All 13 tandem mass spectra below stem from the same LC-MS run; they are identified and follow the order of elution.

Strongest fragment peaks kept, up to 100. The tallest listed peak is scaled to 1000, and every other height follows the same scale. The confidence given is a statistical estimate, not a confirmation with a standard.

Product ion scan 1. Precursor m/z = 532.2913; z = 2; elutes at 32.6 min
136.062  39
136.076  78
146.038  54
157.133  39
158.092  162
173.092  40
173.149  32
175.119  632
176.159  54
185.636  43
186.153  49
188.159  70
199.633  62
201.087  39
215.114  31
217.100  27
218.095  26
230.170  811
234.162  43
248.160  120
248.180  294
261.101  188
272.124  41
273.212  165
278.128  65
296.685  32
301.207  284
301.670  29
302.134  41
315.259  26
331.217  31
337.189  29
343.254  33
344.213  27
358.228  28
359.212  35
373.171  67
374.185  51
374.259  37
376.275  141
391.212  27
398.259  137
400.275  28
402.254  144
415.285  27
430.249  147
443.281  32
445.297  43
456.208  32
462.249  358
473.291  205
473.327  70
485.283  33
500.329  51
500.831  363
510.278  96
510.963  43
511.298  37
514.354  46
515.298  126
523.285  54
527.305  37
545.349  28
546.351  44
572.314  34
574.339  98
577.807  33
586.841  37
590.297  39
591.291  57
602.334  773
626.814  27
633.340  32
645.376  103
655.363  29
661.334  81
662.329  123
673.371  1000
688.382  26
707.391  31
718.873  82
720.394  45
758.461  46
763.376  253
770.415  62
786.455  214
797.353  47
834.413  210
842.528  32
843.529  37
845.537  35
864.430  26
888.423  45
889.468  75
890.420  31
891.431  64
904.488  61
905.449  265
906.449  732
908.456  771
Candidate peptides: {"[+229.1629]-ATAEAICR": "high"}
Annotation: {"175.119": "y1+", "278.128": "y2+", "391.212": "y3+", "462.249": "y4+", "591.291": "y5+", "662.329": "y6+", "763.376": "y7+", "301.207": "b1+", "402.254": "b2+", "473.291": "b3+", "602.334": "b4+", "673.371": "b5+", "786.455": "b6+", "889.468": "b7+", "158.092": "y1-NH3+", "261.101": "y2-NH3+", "374.185": "y3-NH3+", "655.363": "b5-H2O+", "273.212": "a1+", "374.259": "a2+", "445.297": "a3+", "574.339": "a4+", "645.376": "a5+", "758.461": "a6+", "523.285": "precursor-H2O++", "173.092": "internal TA", "201.087": "internal AE", "217.100": "internal IC", "272.124": "internal AEA", "302.134": "internal TAE", "373.171": "internal TAEA", "230.170": "cleaved tag"}

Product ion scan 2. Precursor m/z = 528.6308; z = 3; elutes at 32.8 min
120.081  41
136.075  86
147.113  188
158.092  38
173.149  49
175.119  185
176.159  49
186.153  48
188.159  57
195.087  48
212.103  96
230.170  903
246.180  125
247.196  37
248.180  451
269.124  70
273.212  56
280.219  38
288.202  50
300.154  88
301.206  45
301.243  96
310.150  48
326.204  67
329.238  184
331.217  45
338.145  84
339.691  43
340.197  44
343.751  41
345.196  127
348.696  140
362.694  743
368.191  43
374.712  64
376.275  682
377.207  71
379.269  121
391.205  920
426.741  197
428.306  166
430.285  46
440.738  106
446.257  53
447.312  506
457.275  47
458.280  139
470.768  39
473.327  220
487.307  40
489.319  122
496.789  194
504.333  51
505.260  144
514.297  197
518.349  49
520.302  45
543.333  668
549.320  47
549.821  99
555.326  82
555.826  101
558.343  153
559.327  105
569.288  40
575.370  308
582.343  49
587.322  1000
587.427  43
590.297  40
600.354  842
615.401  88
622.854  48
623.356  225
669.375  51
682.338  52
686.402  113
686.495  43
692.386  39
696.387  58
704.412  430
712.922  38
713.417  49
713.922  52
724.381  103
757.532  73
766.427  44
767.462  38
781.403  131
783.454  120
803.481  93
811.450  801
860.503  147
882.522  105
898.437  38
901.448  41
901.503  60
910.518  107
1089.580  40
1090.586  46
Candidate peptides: {"[TMT6plex]-DLEHGVEQAK[TMT6plex]": "very high"}
Precursor error: -0.9 ppm
Residues whose order the peaks leave open: none
Annotation: {"376.275": "y1+", "447.312": "y2+", "575.370": "y3+", "704.412": "y4+", "803.481": "y5+", "860.503": "y6+", "345.196": "b1+", "458.280": "b2+", "587.322": "b3+", "724.381": "b4+", "362.694": "b4++", "781.403": "b5+", "391.205": "b5++", "440.738": "b6++", "505.260": "b7++", "569.288": "b8++", "558.343": "y3-NH3+", "686.402": "y4-H2O+", "430.285": "a2+", "559.327": "a3+", "696.387": "a4+", "230.170": "cleaved tag"}

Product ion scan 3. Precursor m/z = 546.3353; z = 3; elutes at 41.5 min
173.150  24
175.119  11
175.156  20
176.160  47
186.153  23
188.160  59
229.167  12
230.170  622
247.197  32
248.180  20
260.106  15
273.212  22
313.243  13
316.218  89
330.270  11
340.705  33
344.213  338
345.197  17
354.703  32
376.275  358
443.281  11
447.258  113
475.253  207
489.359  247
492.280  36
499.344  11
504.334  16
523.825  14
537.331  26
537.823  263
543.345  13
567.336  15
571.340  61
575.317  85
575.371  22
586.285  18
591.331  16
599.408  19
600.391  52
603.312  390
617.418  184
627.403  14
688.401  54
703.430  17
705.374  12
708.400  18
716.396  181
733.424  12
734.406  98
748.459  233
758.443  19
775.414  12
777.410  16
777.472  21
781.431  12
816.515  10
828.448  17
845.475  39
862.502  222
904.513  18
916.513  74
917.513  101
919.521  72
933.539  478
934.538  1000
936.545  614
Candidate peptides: {"[TMT6plex]-VNQHLLQAQK[TMT6plex]": "high"}
Precursor error: +0.9 ppm
Residues whose order the peaks leave open: V1-N2
Annotation: {"376.275": "y1+", "504.334": "y2+", "575.371": "y3+", "703.430": "y4+", "816.515": "y5+", "443.281": "b2+", "571.340": "b3+", "708.400": "b4+", "354.703": "b4++", "567.336": "b8++", "543.345": "a3+", "230.170": "cleaved tag"}

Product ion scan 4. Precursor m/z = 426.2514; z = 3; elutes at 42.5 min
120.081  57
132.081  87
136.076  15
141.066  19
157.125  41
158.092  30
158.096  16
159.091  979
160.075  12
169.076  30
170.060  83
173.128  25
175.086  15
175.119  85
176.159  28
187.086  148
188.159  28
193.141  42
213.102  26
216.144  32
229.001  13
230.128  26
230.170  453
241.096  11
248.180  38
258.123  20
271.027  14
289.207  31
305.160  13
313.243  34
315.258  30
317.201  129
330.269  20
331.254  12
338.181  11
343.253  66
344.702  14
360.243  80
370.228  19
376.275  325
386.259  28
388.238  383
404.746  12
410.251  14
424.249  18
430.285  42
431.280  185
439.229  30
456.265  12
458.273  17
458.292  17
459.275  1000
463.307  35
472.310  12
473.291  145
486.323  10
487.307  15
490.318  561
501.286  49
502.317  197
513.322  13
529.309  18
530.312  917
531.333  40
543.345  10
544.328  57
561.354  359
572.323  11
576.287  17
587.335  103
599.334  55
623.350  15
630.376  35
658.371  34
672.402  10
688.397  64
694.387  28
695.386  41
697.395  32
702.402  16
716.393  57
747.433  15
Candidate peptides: {"[TMT6plex]-SAAAWANK[TMT6plex]": "very high"}
Precursor error: -1.4 ppm
Residues whose order the peaks leave open: none
Annotation: {"376.275": "y1+", "490.318": "y2+", "561.354": "y3+", "747.433": "y4+", "317.201": "b1+", "388.238": "b2+", "459.275": "b3+", "530.312": "b4+", "716.393": "b5+", "472.310": "y2-H2O+", "473.291": "y2-NH3+", "543.345": "y3-H2O+", "544.328": "y3-NH3+", "370.228": "b2-H2O+", "289.207": "a1+", "360.243": "a2+", "431.280": "a3+", "502.317": "a4+", "688.397": "a5+", "230.128": "internal AW-CO", "258.123": "internal AW", "159.091": "W immonium", "230.170": "cleaved tag"}

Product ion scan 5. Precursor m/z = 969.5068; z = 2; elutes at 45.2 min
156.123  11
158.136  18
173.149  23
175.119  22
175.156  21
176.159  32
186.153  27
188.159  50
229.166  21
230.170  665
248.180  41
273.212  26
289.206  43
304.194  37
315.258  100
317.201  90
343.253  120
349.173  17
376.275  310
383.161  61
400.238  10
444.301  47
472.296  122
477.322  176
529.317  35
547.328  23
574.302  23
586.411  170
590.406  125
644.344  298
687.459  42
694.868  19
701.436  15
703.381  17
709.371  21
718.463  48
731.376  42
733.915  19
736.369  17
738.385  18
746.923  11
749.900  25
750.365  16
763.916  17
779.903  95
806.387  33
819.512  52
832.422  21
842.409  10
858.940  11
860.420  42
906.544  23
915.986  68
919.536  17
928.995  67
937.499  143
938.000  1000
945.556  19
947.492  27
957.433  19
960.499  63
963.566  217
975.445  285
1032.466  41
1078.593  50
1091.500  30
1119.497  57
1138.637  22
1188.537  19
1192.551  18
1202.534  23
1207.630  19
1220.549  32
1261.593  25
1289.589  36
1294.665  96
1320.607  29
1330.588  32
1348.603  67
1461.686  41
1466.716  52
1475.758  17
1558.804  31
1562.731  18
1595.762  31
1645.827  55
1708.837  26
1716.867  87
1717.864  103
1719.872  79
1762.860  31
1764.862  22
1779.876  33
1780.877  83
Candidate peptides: {"[TMT6plex]-LEGDSEDGSTQLTK[TMT6plex]": "very high"}
Precursor error: -0.2 ppm
Residues whose order the peaks leave open: none
Annotation: {"376.275": "y1+", "477.322": "y2+", "590.406": "y3+", "718.463": "y4+", "819.512": "y5+", "906.544": "y6+", "963.566": "y7+", "1078.593": "y8+", "1207.630": "y9+", "1294.665": "y10+", "1466.716": "y12+", "1595.762": "y13+", "343.253": "b1+", "472.296": "b2+", "529.317": "b3+", "644.344": "b4+", "731.376": "b5+", "860.420": "b6+", "975.445": "b7+", "1032.466": "b8+", "1119.497": "b9+", "1220.549": "b10+", "1348.603": "b11+", "1461.686": "b12+", "1562.731": "b13+", "701.436": "y4-NH3+", "945.556": "y7-H2O+", "842.409": "b6-H2O+", "957.433": "b7-H2O+", "1202.534": "b10-H2O+", "1330.588": "b11-H2O+", "315.258": "a1+", "444.301": "a2+", "703.381": "a5+", "832.422": "a6+", "1091.500": "a9+", "1192.551": "a10+", "1320.607": "a11+", "960.499": "precursor-H2O++", "230.170": "cleaved tag"}

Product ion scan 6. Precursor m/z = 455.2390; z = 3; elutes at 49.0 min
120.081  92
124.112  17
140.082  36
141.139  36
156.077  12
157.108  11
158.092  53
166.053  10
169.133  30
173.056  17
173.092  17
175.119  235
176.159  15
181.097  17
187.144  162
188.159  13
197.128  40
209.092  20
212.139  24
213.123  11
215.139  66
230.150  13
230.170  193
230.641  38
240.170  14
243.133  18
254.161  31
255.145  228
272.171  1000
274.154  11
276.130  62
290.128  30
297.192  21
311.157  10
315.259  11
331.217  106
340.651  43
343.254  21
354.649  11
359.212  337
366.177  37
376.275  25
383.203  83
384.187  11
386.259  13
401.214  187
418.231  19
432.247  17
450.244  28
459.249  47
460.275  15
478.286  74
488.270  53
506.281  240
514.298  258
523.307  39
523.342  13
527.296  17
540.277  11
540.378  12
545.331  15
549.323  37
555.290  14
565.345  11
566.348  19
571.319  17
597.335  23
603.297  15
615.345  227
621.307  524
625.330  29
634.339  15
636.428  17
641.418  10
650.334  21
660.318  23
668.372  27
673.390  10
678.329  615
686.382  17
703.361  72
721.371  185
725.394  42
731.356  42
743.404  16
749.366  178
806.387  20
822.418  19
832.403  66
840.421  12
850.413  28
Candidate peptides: {"[TMT6plex]-EFDGATLEPR": "very high"}
Precursor error: -2.2 ppm
Residues whose order the peaks leave open: none
Annotation: {"175.119": "y1+", "272.171": "y2+", "401.214": "y3+", "514.298": "y4+", "615.345": "y5+", "686.382": "y6+", "743.404": "y7+", "359.212": "b1+", "506.281": "b2+", "621.307": "b3+", "678.329": "b4+", "749.366": "b5+", "850.413": "b6+", "157.108": "y1-H2O+", "158.092": "y1-NH3+", "254.161": "y2-H2O+", "255.145": "y2-NH3+", "383.203": "y3-H2O+", "384.187": "y3-NH3+", "597.335": "y5-H2O+", "668.372": "y6-H2O+", "725.394": "y7-H2O+", "840.421": "y8-H2O+", "488.270": "b2-H2O+", "603.297": "b3-H2O+", "660.318": "b4-H2O+", "731.356": "b5-H2O+", "832.403": "b6-H2O+", "331.217": "a1+", "478.286": "a2+", "650.334": "a4+", "721.371": "a5+", "822.418": "a6+", "173.056": "internal DG", "173.092": "internal AT", "187.144": "internal TL-CO", "197.128": "internal TL-H2O", "215.139": "internal TL", "243.133": "internal LE", "120.081": "F immonium", "230.170": "cleaved tag"}

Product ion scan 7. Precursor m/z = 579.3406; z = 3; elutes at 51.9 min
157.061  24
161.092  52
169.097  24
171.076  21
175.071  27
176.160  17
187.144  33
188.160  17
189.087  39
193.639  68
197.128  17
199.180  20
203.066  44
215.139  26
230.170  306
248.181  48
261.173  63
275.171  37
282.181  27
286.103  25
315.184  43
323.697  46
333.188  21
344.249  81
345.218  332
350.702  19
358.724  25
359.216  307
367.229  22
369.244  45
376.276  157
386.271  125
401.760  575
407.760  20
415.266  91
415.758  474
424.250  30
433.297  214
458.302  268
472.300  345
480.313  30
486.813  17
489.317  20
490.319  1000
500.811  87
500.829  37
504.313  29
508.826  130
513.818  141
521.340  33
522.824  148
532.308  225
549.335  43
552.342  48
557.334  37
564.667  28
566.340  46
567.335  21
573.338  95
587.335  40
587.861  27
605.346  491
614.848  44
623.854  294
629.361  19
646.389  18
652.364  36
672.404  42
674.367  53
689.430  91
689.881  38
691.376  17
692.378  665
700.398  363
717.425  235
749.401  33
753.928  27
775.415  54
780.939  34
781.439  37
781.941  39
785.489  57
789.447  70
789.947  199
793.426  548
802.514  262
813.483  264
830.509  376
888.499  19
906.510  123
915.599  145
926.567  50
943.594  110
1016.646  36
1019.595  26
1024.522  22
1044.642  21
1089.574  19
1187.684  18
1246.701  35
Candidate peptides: {"[TMT6plex]-RYPALLTSDGGK[TMT6plex]": "very high"}
Precursor error: -2.0 ppm
Residues whose order the peaks leave open: none
Annotation: {"376.276": "y1+", "433.297": "y2+", "490.319": "y3+", "605.346": "y4+", "692.378": "y5+", "793.426": "y6+", "906.510": "y7+", "1019.595": "y8+", "1187.684": "y10+", "386.271": "b1+", "193.639": "b1++", "549.335": "b2+", "275.171": "b2++", "646.389": "b3+", "323.697": "b3++", "717.425": "b4+", "359.216": "b4++", "830.509": "b5+", "415.758": "b5++", "943.594": "b6+", "472.300": "b6++", "1044.642": "b7+", "522.824": "b7++", "566.340": "b8++", "1246.701": "b9+", "623.854": "b9++", "652.364": "b10++", "587.335": "y4-H2O+", "674.367": "y5-H2O+", "775.415": "y6-H2O+", "888.499": "y7-H2O+", "532.308": "b2-NH3+", "629.361": "b3-NH3+", "315.184": "b3-NH3++", "700.398": "b4-NH3+", "350.702": "b4-NH3++", "813.483": "b5-NH3+", "926.567": "b6-NH3+", "513.818": "b7-H2O++", "557.334": "b8-H2O++", "614.848": "b9-H2O++", "521.340": "a2+", "689.430": "a4+", "802.514": "a5+", "915.599": "a6+", "1016.646": "a7+", "573.338": "precursor-H2O+++", "161.092": "internal TS-CO", "169.097": "internal PA", "171.076": "internal TS-H2O", "175.071": "internal SD-CO", "187.144": "internal LT-CO", "189.087": "internal TS", "197.128": "internal LT-H2O", "203.066": "internal SD", "215.139": "internal LT", "282.181": "internal PAL", "230.170": "cleaved tag"}

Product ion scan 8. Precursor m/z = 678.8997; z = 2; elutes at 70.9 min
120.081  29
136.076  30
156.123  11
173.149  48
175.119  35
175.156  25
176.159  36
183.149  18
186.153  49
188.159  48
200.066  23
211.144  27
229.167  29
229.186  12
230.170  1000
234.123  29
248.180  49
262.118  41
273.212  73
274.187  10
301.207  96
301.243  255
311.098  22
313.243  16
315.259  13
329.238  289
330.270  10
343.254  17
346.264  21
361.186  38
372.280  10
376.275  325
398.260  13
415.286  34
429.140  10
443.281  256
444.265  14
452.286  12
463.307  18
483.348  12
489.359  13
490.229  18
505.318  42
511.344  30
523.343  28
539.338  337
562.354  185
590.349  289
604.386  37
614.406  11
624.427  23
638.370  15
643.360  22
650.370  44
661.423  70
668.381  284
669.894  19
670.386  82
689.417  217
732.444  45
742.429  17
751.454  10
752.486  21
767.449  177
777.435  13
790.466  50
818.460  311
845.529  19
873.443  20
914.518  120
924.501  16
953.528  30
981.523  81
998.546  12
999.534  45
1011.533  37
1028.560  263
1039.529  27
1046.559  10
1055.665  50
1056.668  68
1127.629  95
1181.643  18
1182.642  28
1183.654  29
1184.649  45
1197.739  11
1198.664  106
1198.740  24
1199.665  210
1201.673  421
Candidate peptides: {"[TMT6plex]-VNFVEYK[TMT6plex]": "very high"}
Precursor error: -0.5 ppm
Residues whose order the peaks leave open: none
Annotation: {"376.275": "y1+", "539.338": "y2+", "668.381": "y3+", "767.449": "y4+", "914.518": "y5+", "1028.560": "y6+", "329.238": "b1+", "443.281": "b2+", "590.349": "b3+", "689.417": "b4+", "818.460": "b5+", "981.523": "b6+", "650.370": "y3-H2O+", "1011.533": "y6-NH3+", "301.243": "a1+", "415.286": "a2+", "562.354": "a3+", "661.423": "a4+", "790.466": "a5+", "953.528": "a6+", "669.894": "precursor-H2O++", "670.386": "precursor-NH3++", "234.123": "internal NF-CO", "262.118": "internal NF", "361.186": "internal NFV", "490.229": "internal NFVE", "120.081": "F immonium", "136.076": "Y immonium", "230.170": "cleaved tag"}

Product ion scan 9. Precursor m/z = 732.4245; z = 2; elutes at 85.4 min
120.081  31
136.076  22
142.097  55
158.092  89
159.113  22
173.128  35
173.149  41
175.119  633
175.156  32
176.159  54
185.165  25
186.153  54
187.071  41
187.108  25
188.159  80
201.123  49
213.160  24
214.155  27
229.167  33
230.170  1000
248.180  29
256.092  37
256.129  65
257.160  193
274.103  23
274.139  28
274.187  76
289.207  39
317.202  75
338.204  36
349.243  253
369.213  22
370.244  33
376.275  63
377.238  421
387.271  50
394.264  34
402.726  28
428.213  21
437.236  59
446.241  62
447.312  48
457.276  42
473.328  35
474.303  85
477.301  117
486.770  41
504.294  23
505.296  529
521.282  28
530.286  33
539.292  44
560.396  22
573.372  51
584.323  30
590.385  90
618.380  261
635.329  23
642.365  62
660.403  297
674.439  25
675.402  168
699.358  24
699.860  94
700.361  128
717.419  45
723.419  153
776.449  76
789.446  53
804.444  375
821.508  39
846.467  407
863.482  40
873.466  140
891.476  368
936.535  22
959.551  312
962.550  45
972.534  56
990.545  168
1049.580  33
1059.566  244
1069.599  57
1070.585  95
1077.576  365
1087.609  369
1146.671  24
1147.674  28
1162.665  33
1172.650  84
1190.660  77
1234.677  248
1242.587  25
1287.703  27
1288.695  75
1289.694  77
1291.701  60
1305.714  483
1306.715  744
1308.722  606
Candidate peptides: {"[TMT6plex]-FQLGESVSIVR": "very high"}
Precursor error: -0.2 ppm
Residues whose order the peaks leave open: none
Annotation: {"175.119": "y1+", "274.187": "y2+", "387.271": "y3+", "474.303": "y4+", "573.372": "y5+", "660.403": "y6+", "789.446": "y7+", "846.467": "y8+", "959.551": "y9+", "1087.609": "y10+", "377.238": "b1+", "505.296": "b2+", "618.380": "b3+", "675.402": "b4+", "804.444": "b5+", "891.476": "b6+", "990.545": "b7+", "1077.576": "b8+", "1190.660": "b9+", "158.092": "y1-NH3+", "257.160": "y2-NH3+", "370.244": "y3-NH3+", "457.276": "y4-NH3+", "1069.599": "y10-H2O+", "1070.585": "y10-NH3+", "873.466": "b6-H2O+", "972.534": "b7-H2O+", "1059.566": "b8-H2O+", "1172.650": "b9-H2O+", "349.243": "a1+", "477.301": "a2+", "590.385": "a3+", "776.449": "a5+", "863.482": "a6+", "962.550": "a7+", "1049.580": "a8+", "1162.665": "a9+", "723.419": "precursor-H2O++", "159.113": "internal SV-CO", "173.128": "internal SI-CO", "185.165": "internal IV-CO", "187.071": "internal GE", "187.108": "internal SV", "201.123": "internal SI", "213.160": "internal IV", "256.092": "internal GES-H2O", "256.129": "internal SVS-H2O", "274.103": "internal GES", "274.139": "internal SVS", "428.213": "internal QLGE", "120.081": "F immonium", "230.170": "cleaved tag"}

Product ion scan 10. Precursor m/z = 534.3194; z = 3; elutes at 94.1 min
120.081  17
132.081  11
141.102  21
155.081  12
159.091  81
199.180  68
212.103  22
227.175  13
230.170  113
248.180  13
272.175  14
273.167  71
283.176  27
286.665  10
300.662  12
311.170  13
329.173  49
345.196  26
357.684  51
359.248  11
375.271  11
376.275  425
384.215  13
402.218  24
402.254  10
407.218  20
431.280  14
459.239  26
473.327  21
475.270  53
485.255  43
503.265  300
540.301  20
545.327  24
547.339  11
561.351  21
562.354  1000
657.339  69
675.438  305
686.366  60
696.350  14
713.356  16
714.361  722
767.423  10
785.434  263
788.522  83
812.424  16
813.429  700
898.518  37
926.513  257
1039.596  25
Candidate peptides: {"[TMT6plex]-DGTPGGVLIWK[TMT6plex]": "very high"}
Precursor error: -1.7 ppm
Residues whose order the peaks leave open: P4-G5
Annotation: {"376.275": "y1+", "562.354": "y2+", "675.438": "y3+", "788.522": "y4+", "345.196": "b1+", "402.218": "b2+", "503.265": "b3+", "657.339": "b5+", "714.361": "b6+", "813.429": "b7+", "926.513": "b8+", "1039.596": "b9+", "359.248": "y1-NH3+", "545.327": "y2-NH3+", "273.167": "y2-NH3++", "485.255": "b3-H2O+", "696.350": "b6-H2O+", "475.270": "a3+", "686.366": "a6+", "785.434": "a7+", "898.518": "a8+", "155.081": "internal PG", "199.180": "internal LI-CO", "212.103": "internal PGG", "227.175": "internal LI", "311.170": "internal PGGV", "159.091": "W immonium", "230.170": "cleaved tag"}

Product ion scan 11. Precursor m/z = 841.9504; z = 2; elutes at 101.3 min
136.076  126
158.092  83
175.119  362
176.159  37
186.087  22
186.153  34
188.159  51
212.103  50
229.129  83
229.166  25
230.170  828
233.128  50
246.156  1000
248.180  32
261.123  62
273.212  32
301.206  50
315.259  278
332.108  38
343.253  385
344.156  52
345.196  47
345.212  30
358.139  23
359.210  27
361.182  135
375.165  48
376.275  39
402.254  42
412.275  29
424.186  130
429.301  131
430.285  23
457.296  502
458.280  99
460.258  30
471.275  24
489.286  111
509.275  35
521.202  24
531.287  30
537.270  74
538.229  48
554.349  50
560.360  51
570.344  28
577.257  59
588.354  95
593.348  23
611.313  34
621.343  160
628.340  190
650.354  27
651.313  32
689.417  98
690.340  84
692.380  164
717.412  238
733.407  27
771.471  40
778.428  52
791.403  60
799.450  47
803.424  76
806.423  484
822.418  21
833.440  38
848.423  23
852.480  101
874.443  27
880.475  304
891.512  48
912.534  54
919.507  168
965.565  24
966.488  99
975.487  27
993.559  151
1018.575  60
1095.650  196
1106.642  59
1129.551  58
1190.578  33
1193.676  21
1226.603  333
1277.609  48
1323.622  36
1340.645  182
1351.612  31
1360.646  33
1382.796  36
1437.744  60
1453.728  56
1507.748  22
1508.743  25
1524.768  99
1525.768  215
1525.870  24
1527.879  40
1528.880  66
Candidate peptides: {"[TMT6plex]-LNPYYILSEDAR": "very high"}
Precursor error: -0.9 ppm
Residues whose order the peaks leave open: none
Annotation: {"175.119": "y1+", "246.156": "y2+", "361.182": "y3+", "577.257": "y5+", "690.340": "y6+", "803.424": "y7+", "966.488": "y8+", "1129.551": "y9+", "1226.603": "y10+", "1340.645": "y11+", "343.253": "b1+", "457.296": "b2+", "554.349": "b3+", "717.412": "b4+", "880.475": "b5+", "993.559": "b6+", "1106.642": "b7+", "1193.676": "b8+", "1437.744": "b10+", "158.092": "y1-NH3+", "229.129": "y2-NH3+", "344.156": "y3-NH3+", "1323.622": "y11-NH3+", "315.259": "a1+", "429.301": "a2+", "689.417": "a4+", "852.480": "a5+", "965.565": "a6+", "833.440": "precursor-NH3++", "212.103": "internal NP", "233.128": "internal PY-CO", "261.123": "internal PY", "332.108": "internal SED", "375.165": "internal NPY", "424.186": "internal PYY", "537.270": "internal PYYI", "538.229": "internal NPYY", "650.354": "internal PYYIL", "136.076": "Y immonium", "230.170": "cleaved tag"}

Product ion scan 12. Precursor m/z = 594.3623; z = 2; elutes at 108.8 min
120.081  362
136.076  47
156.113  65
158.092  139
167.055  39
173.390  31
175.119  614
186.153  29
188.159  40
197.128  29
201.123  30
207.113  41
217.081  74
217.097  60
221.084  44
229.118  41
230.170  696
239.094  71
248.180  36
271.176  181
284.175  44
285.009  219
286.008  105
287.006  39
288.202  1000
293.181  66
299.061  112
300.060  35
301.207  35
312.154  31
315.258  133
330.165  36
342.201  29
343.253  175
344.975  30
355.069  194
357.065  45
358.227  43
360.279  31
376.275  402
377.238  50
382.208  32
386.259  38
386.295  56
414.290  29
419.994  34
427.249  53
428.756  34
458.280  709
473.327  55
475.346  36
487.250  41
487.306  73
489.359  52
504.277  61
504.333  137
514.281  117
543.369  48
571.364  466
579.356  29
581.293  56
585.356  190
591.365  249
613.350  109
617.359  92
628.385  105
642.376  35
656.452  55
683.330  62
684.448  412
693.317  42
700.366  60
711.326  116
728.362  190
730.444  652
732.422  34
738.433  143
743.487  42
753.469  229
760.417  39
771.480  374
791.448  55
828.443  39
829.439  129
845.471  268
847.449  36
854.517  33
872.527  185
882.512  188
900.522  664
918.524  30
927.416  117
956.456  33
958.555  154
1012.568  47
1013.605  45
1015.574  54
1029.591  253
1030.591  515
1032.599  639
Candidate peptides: {"[TMT6plex]-LDLLSELR": "very high"}
Precursor error: -2.0 ppm
Residues whose order the peaks leave open: none
Annotation: {"175.119": "y1+", "288.202": "y2+", "504.277": "y4+", "617.359": "y5+", "730.444": "y6+", "845.471": "y7+", "343.253": "b1+", "458.280": "b2+", "571.364": "b3+", "684.448": "b4+", "771.480": "b5+", "900.522": "b6+", "1013.605": "b7+", "158.092": "y1-NH3+", "271.176": "y2-NH3+", "487.250": "y4-NH3+", "828.443": "y7-NH3+", "753.469": "b5-H2O+", "882.512": "b6-H2O+", "315.258": "a1+", "543.369": "a3+", "656.452": "a4+", "743.487": "a5+", "872.527": "a6+", "585.356": "precursor-H2O++", "201.123": "internal LS", "217.081": "internal SE", "229.118": "internal DL", "312.154": "internal LSE-H2O", "330.165": "internal LSE", "342.201": "internal DLL", "230.170": "cleaved tag"}

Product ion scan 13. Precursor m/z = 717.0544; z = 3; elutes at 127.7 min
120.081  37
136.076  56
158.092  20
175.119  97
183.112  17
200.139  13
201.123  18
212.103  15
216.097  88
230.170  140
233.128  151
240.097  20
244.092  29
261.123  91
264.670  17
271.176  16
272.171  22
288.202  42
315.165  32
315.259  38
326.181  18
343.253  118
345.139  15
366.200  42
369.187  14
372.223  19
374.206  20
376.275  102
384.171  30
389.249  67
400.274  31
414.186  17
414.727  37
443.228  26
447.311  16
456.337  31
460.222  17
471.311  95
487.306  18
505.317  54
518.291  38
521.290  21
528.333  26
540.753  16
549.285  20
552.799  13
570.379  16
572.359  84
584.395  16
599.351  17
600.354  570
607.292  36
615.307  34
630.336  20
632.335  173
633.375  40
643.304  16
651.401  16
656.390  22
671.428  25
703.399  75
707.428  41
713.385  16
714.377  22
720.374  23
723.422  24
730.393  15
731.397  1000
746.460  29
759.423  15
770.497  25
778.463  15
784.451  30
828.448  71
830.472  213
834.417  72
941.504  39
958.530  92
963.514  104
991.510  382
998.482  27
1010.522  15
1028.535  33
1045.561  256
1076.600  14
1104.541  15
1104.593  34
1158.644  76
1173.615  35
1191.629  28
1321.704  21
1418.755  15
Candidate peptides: {"[TMT6plex]-IQEMPYLSQVVNETLR": "very high"}
Precursor error: -1.8 ppm
Residues whose order the peaks leave open: none
Annotation: {"175.119": "y1+", "288.202": "y2+", "389.249": "y3+", "518.291": "y4+", "632.335": "y5+", "830.472": "y7+", "958.530": "y8+", "1045.561": "y9+", "1158.644": "y10+", "1321.704": "y11+", "343.253": "b1+", "471.311": "b2+", "600.354": "b3+", "731.397": "b4+", "828.448": "b5+", "991.510": "b6+", "1104.593": "b7+", "1191.629": "b8+", "1418.755": "b10+", "158.092": "y1-NH3+", "271.176": "y2-NH3+", "372.223": "y3-NH3+", "615.307": "y5-NH3+", "941.504": "y8-NH3+", "1028.535": "y9-NH3+", "713.385": "b4-H2O+", "1173.615": "b8-H2O+", "315.259": "a1+", "572.359": "a3+", "703.399": "a4+", "963.514": "a6+", "1076.600": "a7+", "183.112": "internal LS-H2O", "201.123": "internal LS", "216.097": "internal SQ", "233.128": "internal PY-CO", "244.092": "internal NE", "261.123": "internal PY", "315.165": "internal SQV", "345.139": "internal NET", "374.206": "internal PYL", "136.076": "Y immonium", "230.170": "cleaved tag"}

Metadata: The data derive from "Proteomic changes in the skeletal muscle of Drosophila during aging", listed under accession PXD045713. The sample originates from Drosophila melanogaster. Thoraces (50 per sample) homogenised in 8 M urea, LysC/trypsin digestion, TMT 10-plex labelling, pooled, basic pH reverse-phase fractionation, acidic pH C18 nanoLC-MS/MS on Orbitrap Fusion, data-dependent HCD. Protease for the digest: trypsin. Which instrument and fragmentation? Orbitrap Fusion and HCD.